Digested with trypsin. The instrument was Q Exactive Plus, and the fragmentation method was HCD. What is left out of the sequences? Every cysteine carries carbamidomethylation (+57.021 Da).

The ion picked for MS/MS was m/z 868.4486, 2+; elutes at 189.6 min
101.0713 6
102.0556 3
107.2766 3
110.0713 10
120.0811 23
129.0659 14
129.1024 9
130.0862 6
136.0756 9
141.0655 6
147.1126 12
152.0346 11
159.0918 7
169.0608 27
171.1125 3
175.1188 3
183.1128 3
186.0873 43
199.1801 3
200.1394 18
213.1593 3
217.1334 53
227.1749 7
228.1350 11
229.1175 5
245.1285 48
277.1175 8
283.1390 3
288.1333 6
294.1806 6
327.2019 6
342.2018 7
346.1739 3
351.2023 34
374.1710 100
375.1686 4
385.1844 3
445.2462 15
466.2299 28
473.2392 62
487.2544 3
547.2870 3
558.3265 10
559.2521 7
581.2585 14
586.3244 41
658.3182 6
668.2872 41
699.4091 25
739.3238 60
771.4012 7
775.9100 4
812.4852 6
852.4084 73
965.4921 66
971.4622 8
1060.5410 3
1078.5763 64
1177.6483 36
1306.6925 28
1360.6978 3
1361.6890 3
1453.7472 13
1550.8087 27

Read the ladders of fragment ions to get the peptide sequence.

The precursor m/z of 868.4486 at charge 2+ translates to a neutral mass of 1734.883 Da.

With water plus a proton (19.018) as the starting point, the y ladder from the C-terminus reads:
y1 147.1126: +128.0948 = K
y2 294.1806: +147.0680 = F
y3 351.2023: +57.0217 = G
y4 466.2299: +115.0276 = D
y5 581.2585: +115.0286 = D
y6 668.2872: +87.0287 = S
y7 739.3238: +71.0366 = A
y8 852.4084: +113.0846 = L/I
y9 965.4921: +113.0837 = L/I
y10 1078.5763: +113.0842 = L/I
y11 1177.6483: +99.0720 = V
y12 1306.6925: +129.0442 = E
y13 1453.7472: +147.0547 = F
y14 1550.8087: +97.0615 = P
Remaining mass between the last y ion and MH+: 185.08 = a gap that fits A + N, or G + Q (order open)

With a proton (1.007) as the starting point, the b ladder from the N-terminus reads:
b2 186.0873: +185.0800 = a gap that fits A + N, or G + Q (order open)
b3 283.1390: +97.0517 = P
b5 559.2521: +276.1131 = a gap that fits E + F (order open)
b6 658.3182: +99.0661 = V
b7 771.4012: +113.0830 = L/I

Combined: <185.0800>PFEVLLLASDDGFK. These steps give only the mass of each gap. Each L may be isoleucine.

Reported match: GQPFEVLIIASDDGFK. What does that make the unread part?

GQ weighs 185.080, for the gap of 185.0800.
The peptide's calculated mass is 1734.883 Da.

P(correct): 99%
Ions assigned:
101.07,Imm-Q
102.06,Imm-E
120.08,Imm-F
129.10,y(1)-H2O
130.09,y(1)-NH3
147.11,y(1)
169.06,b(2)-NH3
186.09,b(2)
199.18,internal LI-CO
213.16,internal VL
217.13,internal PF-CO
227.17,internal LI
229.12,internal EV
245.13,internal PF
277.12,internal FE
283.14,b(3)
294.18,y(2)
342.20,internal EVL
351.20,y(3)
374.17,internal PFE
466.23,y(4)
473.24,internal PFEV
559.25,b(5)
581.26,y(5)
586.32,internal PFEVL
658.32,b(6)
668.29,y(6)
699.41,internal PFEVLI
739.32,y(7)
771.40,b(7)
775.91,y(14) 2+
852.41,y(8)
965.49,y(9)
1078.58,y(10)
1177.65,y(11)
1306.69,y(12)
1453.75,y(13)
1550.81,y(14)